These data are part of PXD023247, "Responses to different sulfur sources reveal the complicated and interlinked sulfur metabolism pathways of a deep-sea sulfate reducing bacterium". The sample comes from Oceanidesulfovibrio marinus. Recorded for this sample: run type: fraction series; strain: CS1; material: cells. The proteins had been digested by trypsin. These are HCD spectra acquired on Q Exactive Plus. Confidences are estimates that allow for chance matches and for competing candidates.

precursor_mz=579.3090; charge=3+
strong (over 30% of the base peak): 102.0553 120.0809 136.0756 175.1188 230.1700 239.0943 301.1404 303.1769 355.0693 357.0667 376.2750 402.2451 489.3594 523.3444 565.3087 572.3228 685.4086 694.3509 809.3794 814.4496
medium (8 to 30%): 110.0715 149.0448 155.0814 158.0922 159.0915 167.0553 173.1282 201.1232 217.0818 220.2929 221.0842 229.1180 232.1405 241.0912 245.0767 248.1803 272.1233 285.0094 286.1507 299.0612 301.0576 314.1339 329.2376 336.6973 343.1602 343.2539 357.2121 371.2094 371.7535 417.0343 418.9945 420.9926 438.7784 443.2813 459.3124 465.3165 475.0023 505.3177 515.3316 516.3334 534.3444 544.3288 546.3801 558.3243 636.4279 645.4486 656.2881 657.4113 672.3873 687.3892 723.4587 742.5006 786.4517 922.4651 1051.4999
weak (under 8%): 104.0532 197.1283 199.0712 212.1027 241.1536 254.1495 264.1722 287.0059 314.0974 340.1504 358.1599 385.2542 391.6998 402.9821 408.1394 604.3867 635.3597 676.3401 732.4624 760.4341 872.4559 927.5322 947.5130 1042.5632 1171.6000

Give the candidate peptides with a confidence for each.
(tmt)-VNELEIDEYVAGR - confident

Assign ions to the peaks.
102.0553 [imm E], 136.0756 [imm Y], 158.0922 [y1-NH3], 175.1188 [y1], 230.1700 [tag ion], 232.1405 [y2], 286.1507 [y3-NH3], 303.1769 [y3], 329.2376 [b1], 340.1504 [int. EID-H2O], 358.1599 [int. EID], 402.2451 [y4], 408.1394 [int. DEY], 443.2813 [b2], 544.3288 [a3], 565.3087 [y5], 572.3228 [b3], 657.4113 [a4], 676.3401 [y6-H2O], 685.4086 [b4], 694.3509 [y6], 786.4517 [a5], 809.3794 [y7], 814.4496 [b5], 922.4651 [y8], 927.5322 [b6], 1042.5632 [b7], 1051.4999 [y9], 1171.6000 [b8]

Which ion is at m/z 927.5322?
m/z 927.5322 represents b6, namely the first 6 residues (VNELEI), charge 1+.

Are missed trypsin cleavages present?
No site was missed.